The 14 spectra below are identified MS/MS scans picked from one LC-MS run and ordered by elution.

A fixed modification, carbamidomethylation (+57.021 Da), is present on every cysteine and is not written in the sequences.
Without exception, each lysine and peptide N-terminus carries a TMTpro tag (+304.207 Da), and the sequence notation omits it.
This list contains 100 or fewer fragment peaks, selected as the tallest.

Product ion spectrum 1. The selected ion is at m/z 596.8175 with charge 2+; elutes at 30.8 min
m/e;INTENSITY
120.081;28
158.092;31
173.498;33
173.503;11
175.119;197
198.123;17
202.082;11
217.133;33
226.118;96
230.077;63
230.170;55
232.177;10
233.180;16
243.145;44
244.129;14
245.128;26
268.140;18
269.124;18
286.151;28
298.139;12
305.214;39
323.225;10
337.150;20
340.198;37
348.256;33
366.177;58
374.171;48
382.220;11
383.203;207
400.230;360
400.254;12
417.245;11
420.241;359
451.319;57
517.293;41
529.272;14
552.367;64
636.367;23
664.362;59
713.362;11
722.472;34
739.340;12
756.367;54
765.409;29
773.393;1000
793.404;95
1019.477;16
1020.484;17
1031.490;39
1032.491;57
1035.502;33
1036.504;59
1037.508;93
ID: DPFEPQR 90%
Bonds covered: 5 of 6; Protein: RAB6-interacting golgin (Gorab, B1H222); Residues the ladder does not order: P5-Q6
Fragment assignments: imm(F) 120.081; y1-NH3 158.092; y1 175.119; int PQ-CO 198.123; int PF-CO 217.133; int PQ 226.118; int PF 245.128; y2-NH3 286.151; cleaved tag 305.214; int PFE 374.171; y3-H2O 382.220; y3-NH3 383.203; y3 400.230; b1 420.241; b2 517.293; y4 529.272; a3 636.367; b3 664.362; y6-NH3 756.367; a4 765.409; y6 773.393; b4 793.404

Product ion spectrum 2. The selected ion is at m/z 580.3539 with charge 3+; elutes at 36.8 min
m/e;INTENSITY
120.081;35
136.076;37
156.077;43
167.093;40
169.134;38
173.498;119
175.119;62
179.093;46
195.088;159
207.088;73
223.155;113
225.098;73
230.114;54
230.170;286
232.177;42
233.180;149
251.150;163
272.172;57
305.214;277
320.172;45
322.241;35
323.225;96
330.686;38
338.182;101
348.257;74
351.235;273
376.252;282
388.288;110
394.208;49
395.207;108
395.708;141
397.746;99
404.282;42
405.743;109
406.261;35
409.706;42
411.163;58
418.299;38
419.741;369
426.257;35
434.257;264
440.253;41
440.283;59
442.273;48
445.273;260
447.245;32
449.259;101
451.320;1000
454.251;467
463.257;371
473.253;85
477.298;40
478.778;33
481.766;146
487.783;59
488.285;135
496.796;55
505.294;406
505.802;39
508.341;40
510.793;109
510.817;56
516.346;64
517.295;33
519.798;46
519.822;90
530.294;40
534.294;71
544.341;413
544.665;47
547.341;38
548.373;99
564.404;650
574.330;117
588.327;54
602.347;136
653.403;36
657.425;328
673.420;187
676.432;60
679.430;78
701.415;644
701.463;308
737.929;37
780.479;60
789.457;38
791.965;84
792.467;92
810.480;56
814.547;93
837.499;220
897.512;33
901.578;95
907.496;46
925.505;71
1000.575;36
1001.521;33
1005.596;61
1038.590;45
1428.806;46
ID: EAPVHSLHLK 99%
Bonds covered: 9 of 9; Protein: Adipose-secreted signaling protein (Adissp, Q4KM45); Residues the ladder does not order: none
Fragment assignments: int HS-H2O 207.088; int LH-CO 223.155; int HS 225.098; int LH 251.150; cleaved tag 305.214; int HSL-H2O 320.172; int HSL 338.182; y3²⁺ 351.235; a1 406.261; b5²⁺ 419.741; b1 434.257; y1 451.320; b6-H2O²⁺ 454.251; b6²⁺ 463.257; a2 477.298; b2 505.294; b7-H2O²⁺ 510.793; y6-H2O²⁺ 510.817; b7²⁺ 519.798; y6²⁺ 519.822; y2 564.404; b8²⁺ 588.327; b3 602.347; y9²⁺ 653.403; a4 673.420; b4 701.415; y3 701.463; y4 814.547; a6 897.512; y5 901.578; b6-H2O 907.496; b6 925.505; b7 1038.590

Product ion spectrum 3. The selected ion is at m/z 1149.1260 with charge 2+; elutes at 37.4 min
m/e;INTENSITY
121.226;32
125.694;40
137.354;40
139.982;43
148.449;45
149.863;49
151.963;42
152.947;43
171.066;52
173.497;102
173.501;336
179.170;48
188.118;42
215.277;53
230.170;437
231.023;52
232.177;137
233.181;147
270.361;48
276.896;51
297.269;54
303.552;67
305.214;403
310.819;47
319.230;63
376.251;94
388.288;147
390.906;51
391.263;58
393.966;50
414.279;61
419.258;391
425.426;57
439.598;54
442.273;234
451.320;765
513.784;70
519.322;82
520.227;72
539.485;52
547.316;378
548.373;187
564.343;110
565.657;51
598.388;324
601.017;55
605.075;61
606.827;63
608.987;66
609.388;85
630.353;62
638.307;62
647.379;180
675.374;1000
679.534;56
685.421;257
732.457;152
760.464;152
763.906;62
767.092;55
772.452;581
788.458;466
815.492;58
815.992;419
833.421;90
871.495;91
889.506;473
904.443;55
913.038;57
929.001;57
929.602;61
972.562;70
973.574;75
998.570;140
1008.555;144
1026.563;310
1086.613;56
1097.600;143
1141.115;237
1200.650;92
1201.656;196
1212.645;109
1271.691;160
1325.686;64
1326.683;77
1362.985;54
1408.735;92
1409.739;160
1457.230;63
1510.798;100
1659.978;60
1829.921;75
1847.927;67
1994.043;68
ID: NQQITHANNTVSSFK 99%
Bonds covered: 13 of 14; Protein: Heat shock protein 105 kDa (Hsph1, Q66HA8); Residues the ladder does not order: T10-V11
Fragment assignments: cleaved tag 305.214; a1 391.263; b1 419.258; y1 451.320; a2 519.322; b2 547.316; y2 598.388; a3 647.379; b3 675.374; y3 685.421; a4 760.464; y4 772.452; b4 788.458; b5-H2O 871.495; b5 889.506; y6 972.562; y6+i 973.574; a6 998.570; b6-H2O 1008.555; b6 1026.563; y7 1086.613; b7 1097.600; y8 1200.650; y9 1271.691; b9 1325.686; b9+i 1326.683; b14-NH3 1829.921

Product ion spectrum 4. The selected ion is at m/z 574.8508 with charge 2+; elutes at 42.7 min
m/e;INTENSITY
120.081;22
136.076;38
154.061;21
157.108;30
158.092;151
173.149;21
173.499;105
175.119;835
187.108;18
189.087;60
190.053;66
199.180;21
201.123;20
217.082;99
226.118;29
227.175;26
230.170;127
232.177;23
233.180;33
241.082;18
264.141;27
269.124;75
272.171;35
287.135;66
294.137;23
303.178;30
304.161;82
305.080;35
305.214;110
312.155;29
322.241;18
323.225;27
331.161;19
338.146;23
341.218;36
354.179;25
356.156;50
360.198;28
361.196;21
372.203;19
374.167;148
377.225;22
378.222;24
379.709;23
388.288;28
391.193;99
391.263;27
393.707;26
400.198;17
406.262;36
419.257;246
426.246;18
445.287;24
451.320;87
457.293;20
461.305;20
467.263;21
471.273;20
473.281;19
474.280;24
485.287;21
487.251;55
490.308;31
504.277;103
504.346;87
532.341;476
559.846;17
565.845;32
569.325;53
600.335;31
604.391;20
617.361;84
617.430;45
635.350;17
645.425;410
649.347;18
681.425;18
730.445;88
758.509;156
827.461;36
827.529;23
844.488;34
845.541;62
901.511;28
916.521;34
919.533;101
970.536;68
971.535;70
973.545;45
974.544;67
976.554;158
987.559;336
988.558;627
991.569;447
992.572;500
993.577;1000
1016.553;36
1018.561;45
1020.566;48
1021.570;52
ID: NLLLSER 99%
Bonds covered: 6 of 6; Residues the ladder does not order: none
Fragment assignments: y1-H2O 157.108; y1-NH3 158.092; y1 175.119; y2-NH3 287.135; y2 304.161; cleaved tag 305.214; y3-NH3 374.167; y3 391.193; a1 391.263; b1 419.257; y4-NH3 487.251; y4 504.277; a2 504.346; b2 532.341; precursor-H2O²⁺ 565.845; y5-NH3 600.335; y5 617.361; a3 617.430; b3 645.425; y6 730.445; b4 758.509; b5-H2O 827.529; b5 845.541

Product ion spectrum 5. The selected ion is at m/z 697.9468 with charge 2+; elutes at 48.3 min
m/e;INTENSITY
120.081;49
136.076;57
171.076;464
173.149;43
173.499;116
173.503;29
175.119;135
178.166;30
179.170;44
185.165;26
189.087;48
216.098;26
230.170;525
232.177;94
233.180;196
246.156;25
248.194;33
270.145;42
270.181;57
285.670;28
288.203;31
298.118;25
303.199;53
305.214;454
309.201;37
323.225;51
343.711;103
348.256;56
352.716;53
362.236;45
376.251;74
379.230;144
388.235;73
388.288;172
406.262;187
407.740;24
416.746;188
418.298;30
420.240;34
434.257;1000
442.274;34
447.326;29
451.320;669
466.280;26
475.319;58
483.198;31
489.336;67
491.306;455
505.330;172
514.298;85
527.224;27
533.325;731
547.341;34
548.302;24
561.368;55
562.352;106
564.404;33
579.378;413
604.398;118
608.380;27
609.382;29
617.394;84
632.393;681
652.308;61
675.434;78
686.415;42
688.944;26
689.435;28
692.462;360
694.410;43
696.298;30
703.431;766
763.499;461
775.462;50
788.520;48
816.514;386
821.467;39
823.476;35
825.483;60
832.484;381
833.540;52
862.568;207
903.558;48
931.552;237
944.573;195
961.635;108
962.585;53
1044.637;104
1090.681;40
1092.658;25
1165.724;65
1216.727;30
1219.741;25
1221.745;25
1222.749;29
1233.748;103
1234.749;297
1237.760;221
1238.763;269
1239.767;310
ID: EVVALQK 98%
Bonds covered: 6 of 6; Protein: A-kinase anchoring protein 9 (Akap9, A0A0G2K548); Residues the ladder does not order: none
Fragment assignments: int VVA 270.181; cleaved tag 305.214; a1 406.262; b1 434.257; y1 451.320; a2 505.330; b2 533.325; y2-H2O 561.368; y2-NH3 562.352; y2 579.378; a3 604.398; b3 632.393; y3-NH3 675.434; precursor-H2O²⁺ 688.944; precursor-NH3²⁺ 689.435; y3 692.462; b4 703.431; y4 763.499; a5 788.520; b5 816.514; y5 862.568; b6 944.573; y6 961.635

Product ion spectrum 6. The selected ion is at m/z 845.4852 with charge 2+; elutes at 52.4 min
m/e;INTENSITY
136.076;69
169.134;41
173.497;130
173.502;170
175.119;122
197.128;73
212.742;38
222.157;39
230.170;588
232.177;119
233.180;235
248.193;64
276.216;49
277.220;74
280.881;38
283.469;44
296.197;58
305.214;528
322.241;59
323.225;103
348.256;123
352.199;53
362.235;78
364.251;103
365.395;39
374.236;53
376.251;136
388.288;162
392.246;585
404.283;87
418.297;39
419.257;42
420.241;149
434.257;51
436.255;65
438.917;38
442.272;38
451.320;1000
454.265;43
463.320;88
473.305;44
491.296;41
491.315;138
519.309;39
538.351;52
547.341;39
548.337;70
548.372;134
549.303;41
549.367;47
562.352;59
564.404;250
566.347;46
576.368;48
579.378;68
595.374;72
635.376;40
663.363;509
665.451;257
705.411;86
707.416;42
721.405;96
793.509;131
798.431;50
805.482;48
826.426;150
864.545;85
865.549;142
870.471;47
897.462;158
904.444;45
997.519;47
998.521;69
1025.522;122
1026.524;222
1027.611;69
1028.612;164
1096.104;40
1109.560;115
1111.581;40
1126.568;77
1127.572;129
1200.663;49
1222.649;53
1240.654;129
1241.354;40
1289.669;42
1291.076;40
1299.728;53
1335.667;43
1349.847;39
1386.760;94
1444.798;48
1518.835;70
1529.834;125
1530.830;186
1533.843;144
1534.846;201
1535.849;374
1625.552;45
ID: SVGDYAQTLK 99%
Bonds covered: 9 of 9; Protein: Transmembrane protein 209 (Tmem209, Q68FR5); Residues the ladder does not order: none
Fragment assignments: imm(Y) 136.076; cleaved tag 305.214; a1 364.251; b1 392.246; y1 451.320; a2 463.320; b2-H2O 473.305; b2 491.315; b3 548.337; y2 564.404; b4 663.363; y3 665.451; y4 793.509; a5 798.431; b5 826.426; y5 864.545; b6 897.462; b7 1025.522; y6 1027.611; b8 1126.568

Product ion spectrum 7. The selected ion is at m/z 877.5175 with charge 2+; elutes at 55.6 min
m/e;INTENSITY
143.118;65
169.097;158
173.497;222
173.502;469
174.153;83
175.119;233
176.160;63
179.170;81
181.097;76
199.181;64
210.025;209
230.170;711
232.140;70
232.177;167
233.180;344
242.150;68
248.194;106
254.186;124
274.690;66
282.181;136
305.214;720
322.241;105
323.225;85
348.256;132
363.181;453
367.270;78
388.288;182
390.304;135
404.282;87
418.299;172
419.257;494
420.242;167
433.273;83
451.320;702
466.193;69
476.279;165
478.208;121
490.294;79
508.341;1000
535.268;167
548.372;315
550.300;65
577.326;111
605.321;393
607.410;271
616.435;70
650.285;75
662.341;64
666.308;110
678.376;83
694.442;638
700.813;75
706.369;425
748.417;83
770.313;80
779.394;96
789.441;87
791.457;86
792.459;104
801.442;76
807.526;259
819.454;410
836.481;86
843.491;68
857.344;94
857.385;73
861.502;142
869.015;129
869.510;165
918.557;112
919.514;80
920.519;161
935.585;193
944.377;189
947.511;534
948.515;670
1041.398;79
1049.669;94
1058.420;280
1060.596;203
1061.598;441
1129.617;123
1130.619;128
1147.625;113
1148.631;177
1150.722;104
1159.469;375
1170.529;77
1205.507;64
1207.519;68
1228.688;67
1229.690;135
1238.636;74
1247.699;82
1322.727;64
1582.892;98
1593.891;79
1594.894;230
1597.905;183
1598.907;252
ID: NGETLQISVGK 99%
Bonds covered: 10 of 10; Protein: Thioredoxin-related transmembrane protein 4 (Tmx4, G3V912); Residues the ladder does not order: none
Fragment assignments: cleaved tag 305.214; b1 419.257; y1 451.320; b2 476.279; y2 508.341; a3 577.326; b3 605.321; y3 607.410; a4 678.376; y4 694.442; b4 706.369; a5 791.457; b5-H2O 801.442; y5 807.526; b5 819.454; y6-NH3 918.557; a6 919.514; y6 935.585; b6 947.511; b7 1060.596; b8-H2O 1129.617; b8-H2O+i 1130.619; b8 1147.625; b9-H2O 1228.688

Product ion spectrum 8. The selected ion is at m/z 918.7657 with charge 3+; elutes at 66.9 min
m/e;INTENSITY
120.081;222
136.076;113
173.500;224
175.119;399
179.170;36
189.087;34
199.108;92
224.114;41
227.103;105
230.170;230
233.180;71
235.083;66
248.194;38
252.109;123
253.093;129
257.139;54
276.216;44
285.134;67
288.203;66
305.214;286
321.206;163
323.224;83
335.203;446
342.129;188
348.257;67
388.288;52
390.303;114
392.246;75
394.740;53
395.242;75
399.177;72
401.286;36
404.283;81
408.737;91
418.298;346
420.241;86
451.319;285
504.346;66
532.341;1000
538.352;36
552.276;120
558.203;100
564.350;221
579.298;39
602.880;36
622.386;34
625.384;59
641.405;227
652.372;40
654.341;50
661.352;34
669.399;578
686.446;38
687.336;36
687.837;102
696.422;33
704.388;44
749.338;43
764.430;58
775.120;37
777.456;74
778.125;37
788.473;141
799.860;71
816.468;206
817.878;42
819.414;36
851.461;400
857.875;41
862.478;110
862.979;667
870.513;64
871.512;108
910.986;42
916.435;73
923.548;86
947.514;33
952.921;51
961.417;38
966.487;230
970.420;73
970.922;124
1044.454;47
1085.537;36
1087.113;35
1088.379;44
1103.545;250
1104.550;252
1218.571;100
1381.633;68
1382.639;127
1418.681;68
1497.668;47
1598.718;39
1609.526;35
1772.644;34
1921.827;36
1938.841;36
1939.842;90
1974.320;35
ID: INHFPEDTDYDHDSAEYLLR 99%
Bonds covered: 15 of 19; Protein: Voltage-dependent calcium channel gamma-8 subunit (Cacng8, Q8VHW5); Residues the ladder does not order: P5-D7, T8-D9, A15-E16
Fragment assignments: imm(F) 120.081; imm(Y) 136.076; y1 175.119; int PE-CO 199.108; int NH-CO 224.114; int PE 227.103; int NH 252.109; int DH 253.093; int HF-CO 257.139; int HF 285.134; y2 288.203; cleaved tag 305.214; b3²⁺ 335.203; int PED 342.129; a1 390.303; int NHF 399.177; y3 401.286; b4²⁺ 408.737; b1 418.298; a2 504.346; b2 532.341; y9²⁺ 552.276; int PEDTD 558.203; y4 564.350; b7²⁺ 579.298; a3 641.405; b3-NH3 652.372; b3 669.399; b9²⁺ 687.336; y6 764.430; a4 788.473; b4 816.468; y7 851.461; y8 966.487; y9-H2O 1085.537; y9 1103.545; y9+i 1104.550; y10 1218.571; y11 1381.633; y16 1938.841

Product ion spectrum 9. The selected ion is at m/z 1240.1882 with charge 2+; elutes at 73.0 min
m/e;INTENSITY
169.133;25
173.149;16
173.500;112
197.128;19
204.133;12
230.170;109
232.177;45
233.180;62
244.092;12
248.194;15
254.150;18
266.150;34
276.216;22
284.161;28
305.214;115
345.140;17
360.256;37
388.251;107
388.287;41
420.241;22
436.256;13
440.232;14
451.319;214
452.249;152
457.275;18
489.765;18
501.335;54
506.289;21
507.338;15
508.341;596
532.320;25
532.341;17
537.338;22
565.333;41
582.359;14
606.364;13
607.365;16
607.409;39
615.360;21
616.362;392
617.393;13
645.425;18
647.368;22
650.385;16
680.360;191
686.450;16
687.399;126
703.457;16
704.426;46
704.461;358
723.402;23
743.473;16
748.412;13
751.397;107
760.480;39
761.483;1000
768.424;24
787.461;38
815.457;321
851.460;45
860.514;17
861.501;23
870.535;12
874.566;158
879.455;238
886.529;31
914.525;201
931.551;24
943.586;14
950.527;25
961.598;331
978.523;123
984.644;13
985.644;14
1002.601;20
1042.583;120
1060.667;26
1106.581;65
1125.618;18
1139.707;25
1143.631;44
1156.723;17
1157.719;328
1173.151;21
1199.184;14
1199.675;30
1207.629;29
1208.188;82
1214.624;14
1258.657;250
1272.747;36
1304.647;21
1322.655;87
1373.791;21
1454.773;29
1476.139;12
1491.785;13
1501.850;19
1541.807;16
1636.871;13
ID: M(ox)LDAQVQTDPVSIGPVGK 99%
Bonds covered: 17 of 17; Protein: Breast carcinoma-amplified sequence 1 homolog (Bcas1, Q3ZB98); Residues the ladder does not order: none
Fragment assignments: int PV-CO 169.133; int PV 197.128; int GPV 254.150; int PVS-H2O 266.150; int PVS 284.161; cleaved tag 305.214; int QTD 345.140; y1 451.319; b1 452.249; b2-CH4SO 501.335; y2 508.341; a2 537.338; b2 565.333; y3 607.409; b3-CH4SO 616.362; b3 680.360; y4-H2O 686.450; y11²⁺ 687.399; y4 704.461; a4 723.402; b4 751.397; y5 761.483; b5-CH4SO 815.457; a5 851.460; y6 874.566; b5 879.455; b6-CH4SO 914.525; y7-H2O 943.586; a6 950.527; y7 961.598; b6 978.523; b7-CH4SO 1042.583; y8 1060.667; b7 1106.581; y9-H2O 1139.707; b8-CH4SO 1143.631; y9 1157.719; b8 1207.629; precursor-CH4SO²⁺ 1208.188; b9-CH4SO 1258.657; y10 1272.747; b9-H2O 1304.647; b9 1322.655; y11 1373.791; b11-CH4SO 1454.773; y12 1501.850; b12-CH4SO 1541.807

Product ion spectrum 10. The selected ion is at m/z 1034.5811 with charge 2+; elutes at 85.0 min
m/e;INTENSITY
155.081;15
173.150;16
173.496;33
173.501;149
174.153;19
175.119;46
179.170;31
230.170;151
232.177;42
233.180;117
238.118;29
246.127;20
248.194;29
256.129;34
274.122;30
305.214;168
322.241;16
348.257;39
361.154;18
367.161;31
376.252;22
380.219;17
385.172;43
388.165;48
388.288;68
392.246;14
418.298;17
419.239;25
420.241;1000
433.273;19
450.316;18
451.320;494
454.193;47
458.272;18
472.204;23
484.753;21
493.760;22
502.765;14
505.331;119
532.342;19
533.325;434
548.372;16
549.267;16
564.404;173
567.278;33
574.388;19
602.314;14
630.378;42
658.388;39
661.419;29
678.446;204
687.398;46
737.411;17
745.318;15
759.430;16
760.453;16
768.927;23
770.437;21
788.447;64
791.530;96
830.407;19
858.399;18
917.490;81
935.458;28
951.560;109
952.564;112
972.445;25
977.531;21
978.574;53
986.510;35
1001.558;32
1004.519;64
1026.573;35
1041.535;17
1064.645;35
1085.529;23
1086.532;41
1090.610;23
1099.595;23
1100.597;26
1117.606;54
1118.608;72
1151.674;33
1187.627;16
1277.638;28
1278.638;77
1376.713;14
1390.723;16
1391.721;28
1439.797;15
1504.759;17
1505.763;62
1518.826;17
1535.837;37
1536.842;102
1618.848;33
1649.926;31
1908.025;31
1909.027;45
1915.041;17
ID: DLPGTESICLNIK 99%
Bonds covered: 12 of 12; Protein: PNMA family member 8B (Pnma8b, D3ZQN3); Residues the ladder does not order: none
Fragment assignments: int PG 155.081; int PGT-H2O 238.118; int IC-CO 246.127; int PGT 256.129; int IC 274.122; cleaved tag 305.214; int SIC 361.154; int PGTE 385.172; int CLN 388.165; a1 392.246; b1 420.241; y1 451.320; int PGTES 472.204; a2 505.331; b2 533.325; y2 564.404; b3 630.378; y3-NH3 661.419; y3 678.446; b4 687.398; a5 760.453; b5-H2O 770.437; b5 788.447; y4 791.530; b6 917.490; y5 951.560; y5+i 952.564; b7-H2O 986.510; b7 1004.519; y6 1064.645; b8-H2O 1099.595; b8-H2O+i 1100.597; b8 1117.606; b8+i 1118.608; y7 1151.674; b9 1277.638; b10 1390.723; b11 1504.759; y11-NH3 1518.826; y11 1535.837

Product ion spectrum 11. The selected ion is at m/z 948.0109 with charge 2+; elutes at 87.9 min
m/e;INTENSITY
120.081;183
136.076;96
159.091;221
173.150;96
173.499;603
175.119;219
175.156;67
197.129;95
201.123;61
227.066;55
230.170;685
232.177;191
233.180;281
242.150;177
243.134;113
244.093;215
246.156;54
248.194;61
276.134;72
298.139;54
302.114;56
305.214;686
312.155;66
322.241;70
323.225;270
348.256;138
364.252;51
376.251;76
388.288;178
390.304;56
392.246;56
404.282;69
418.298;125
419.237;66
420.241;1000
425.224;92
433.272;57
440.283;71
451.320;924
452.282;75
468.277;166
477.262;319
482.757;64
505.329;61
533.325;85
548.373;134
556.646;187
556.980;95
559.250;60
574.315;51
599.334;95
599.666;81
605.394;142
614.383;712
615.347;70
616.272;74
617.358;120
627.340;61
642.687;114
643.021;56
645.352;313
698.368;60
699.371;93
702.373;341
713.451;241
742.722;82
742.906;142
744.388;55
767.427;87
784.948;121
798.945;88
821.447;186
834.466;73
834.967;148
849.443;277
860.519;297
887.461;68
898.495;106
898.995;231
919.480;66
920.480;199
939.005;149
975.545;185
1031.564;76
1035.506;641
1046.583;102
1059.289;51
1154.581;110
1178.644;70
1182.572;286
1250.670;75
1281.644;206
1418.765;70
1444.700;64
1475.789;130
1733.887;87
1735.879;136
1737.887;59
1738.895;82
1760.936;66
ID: DGPAGFADFVYK 99%
Bonds covered: 11 of 11; Protein: Exportin-T (Xpot, A0A8I5ZT11); Residues the ladder does not order: none
Fragment assignments: imm(F) 120.081; imm(Y) 136.076; int AGF 276.134; cleaved tag 305.214; a1 392.246; b1 420.241; y1 451.320; b2 477.262; int PAGFAD 559.250; b3 574.315; y2 614.383; a4 617.358; b4-H2O 627.340; b4 645.352; b5 702.373; y3 713.451; a6 821.447; b6 849.443; y4 860.519; b7 920.480; precursor-H2O²⁺ 939.005; y5 975.545; b8 1035.506; y6 1046.583; a9 1154.581; b9 1182.572; y8 1250.670; b10 1281.644; y10 1418.765; b11 1444.700; y11 1475.789

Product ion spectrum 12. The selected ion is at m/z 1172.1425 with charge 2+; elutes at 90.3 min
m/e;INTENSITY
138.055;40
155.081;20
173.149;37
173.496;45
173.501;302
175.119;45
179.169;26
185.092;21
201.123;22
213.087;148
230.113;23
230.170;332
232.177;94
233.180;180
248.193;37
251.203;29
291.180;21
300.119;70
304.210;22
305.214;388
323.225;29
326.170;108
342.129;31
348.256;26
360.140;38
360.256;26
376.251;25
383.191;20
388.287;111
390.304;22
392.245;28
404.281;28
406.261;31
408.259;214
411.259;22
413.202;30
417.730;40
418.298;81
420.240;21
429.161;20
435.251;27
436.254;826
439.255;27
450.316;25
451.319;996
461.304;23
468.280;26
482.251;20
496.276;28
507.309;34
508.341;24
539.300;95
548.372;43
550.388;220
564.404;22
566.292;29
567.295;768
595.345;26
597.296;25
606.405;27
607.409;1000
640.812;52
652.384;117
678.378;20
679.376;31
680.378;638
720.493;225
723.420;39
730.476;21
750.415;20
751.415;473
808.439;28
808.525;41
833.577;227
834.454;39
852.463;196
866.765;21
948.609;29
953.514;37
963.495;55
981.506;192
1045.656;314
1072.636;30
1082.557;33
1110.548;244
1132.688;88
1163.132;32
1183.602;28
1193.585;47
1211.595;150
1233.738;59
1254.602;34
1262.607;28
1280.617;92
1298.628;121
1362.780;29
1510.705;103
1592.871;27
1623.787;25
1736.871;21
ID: MMLATEETSPDLIGVK 99%
Bonds covered: 15 of 15; Residues the ladder does not order: none
Fragment assignments: int SP 185.092; int PD 213.087; int SPD 300.119; cleaved tag 305.214; int PDL 326.170; int TEE-H2O 342.129; int TEE 360.140; a1 408.259; int SPDL 413.202; b1 436.254; int PDLI 439.255; y1 451.319; int PDLIG 496.276; a2 539.300; y2 550.388; b2 567.295; int PDLIGV 595.345; y3 607.409; a3 652.384; b3 680.378; y4 720.493; a4 723.420; b4 751.415; y5 833.577; b5-H2O 834.454; b5 852.463; y6 948.609; a6 953.514; b6-H2O 963.495; b6 981.506; y7 1045.656; a7 1082.557; b7 1110.548; y8 1132.688; precursor-H2O²⁺ 1163.132; a8 1183.602; b8-H2O 1193.585; b8 1211.595; y9 1233.738; b9-H2O 1280.617; b9 1298.628; y10 1362.780; b11 1510.705; y12 1592.871; b12 1623.787; b13 1736.871

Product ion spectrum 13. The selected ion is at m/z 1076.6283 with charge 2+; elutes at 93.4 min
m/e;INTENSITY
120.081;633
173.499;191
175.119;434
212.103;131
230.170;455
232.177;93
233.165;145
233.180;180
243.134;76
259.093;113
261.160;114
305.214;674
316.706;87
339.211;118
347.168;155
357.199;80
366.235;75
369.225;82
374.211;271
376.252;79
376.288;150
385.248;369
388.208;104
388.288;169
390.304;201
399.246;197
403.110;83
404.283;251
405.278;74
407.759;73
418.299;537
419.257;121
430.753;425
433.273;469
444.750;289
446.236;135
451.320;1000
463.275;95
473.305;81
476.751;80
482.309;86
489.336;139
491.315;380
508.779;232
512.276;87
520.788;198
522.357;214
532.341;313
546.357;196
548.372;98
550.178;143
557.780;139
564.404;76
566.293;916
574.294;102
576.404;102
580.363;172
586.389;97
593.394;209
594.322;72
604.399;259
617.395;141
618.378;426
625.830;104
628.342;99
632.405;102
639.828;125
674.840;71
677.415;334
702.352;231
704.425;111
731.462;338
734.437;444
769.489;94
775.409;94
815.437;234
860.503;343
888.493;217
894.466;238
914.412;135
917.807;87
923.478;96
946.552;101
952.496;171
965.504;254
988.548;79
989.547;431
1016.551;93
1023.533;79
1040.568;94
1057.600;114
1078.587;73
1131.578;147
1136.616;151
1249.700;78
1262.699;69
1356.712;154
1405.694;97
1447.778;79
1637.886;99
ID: LQASLESEVNALAAK 90%
Bonds covered: 8 of 14; Protein: Ankycorbin (Rai14, Q5U312); Residues the ladder does not order: L5-E6, S7-L12
Fragment assignments: cleaved tag 305.214; a1 390.304; b1 418.299; y1 451.320; y2 522.357; b2 546.357; y3 593.394; b3 617.395; b4 704.425; b6 946.552; b7-NH3 1016.551

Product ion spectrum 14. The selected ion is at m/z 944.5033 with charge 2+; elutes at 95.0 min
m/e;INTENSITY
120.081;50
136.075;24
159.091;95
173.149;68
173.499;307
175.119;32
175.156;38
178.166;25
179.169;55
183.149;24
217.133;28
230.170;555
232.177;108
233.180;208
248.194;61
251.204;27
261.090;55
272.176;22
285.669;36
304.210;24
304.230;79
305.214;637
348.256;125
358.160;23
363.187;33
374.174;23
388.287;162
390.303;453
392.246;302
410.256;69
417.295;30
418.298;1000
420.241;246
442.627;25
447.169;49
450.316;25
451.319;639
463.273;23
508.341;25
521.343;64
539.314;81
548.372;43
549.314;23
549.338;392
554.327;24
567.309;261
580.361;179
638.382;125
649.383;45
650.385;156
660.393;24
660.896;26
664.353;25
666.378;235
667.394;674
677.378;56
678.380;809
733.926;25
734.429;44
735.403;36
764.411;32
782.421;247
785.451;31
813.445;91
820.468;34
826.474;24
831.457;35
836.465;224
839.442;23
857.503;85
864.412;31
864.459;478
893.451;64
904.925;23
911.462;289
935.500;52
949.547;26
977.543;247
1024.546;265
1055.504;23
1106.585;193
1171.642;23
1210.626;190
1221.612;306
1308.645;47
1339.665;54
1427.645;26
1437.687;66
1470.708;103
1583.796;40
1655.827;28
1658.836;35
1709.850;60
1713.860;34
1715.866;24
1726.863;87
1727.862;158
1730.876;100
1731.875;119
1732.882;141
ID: LMEWLEDSEK 99%
Bonds covered: 9 of 9; Residues the ladder does not order: none
Fragment assignments: imm(W) 159.091; int ME 261.090; cleaved tag 305.214; int LED 358.160; a1 390.303; b1 418.298; int MEW 447.169; y1 451.319; a2 521.343; b2 549.338; y2 580.361; y3-H2O 649.383; a3 650.385; y3 667.394; b3 678.380; y4-H2O 764.411; y4 782.421; a4 836.465; b4 864.459; y5-H2O 893.451; y5 911.462; precursor-H2O²⁺ 935.500; a5 949.547; b5 977.543; y6 1024.546; b6 1106.585; y7 1210.626; b7 1221.612; b8 1308.645; y8 1339.665; b9 1437.687; y9 1470.708

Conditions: Organism: Rattus norvegicus. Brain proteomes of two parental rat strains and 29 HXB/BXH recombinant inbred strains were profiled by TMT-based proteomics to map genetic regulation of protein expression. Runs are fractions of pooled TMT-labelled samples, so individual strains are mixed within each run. Sample details: material: whole brain. For digestion, trypsin was used. The fragmentation method was HCD, and the measurements were made on Orbitrap Fusion.